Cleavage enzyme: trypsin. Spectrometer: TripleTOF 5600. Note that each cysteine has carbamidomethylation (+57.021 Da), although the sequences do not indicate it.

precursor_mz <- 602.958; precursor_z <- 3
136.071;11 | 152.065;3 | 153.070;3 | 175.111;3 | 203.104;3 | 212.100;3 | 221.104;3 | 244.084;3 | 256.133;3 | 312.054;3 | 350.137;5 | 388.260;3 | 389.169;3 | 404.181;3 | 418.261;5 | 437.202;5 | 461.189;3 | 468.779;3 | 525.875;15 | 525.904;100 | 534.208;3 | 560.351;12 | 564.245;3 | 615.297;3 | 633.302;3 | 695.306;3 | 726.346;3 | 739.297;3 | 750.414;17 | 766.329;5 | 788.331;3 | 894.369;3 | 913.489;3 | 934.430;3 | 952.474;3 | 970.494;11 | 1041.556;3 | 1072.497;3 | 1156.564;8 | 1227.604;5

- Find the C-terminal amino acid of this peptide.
  That is lysine (K).

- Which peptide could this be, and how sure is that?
  1. TTADYVDAGYW[+3.9949]AASAIK | probable

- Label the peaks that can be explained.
  175.111 (a2), 203.104 (b2), 256.133 (b3-H2O), 350.137 (internal ADY), 389.169 (b4), 418.261 (y4), 560.351 (y6), 750.414 (y7), 766.329 (b7), 894.369 (b9), 913.489 (y8), 952.474 (y9-H2O), 970.494 (y9), 1041.556 (y10), 1156.564 (y11)

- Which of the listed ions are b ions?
  b2, b4, b7 and b9.

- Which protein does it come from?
  Phosphoserine aminotransferase (serC, Q8XEA7), residues 92 to 108.

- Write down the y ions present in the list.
  y4, y6, y7, y8, y9, y10 and y11.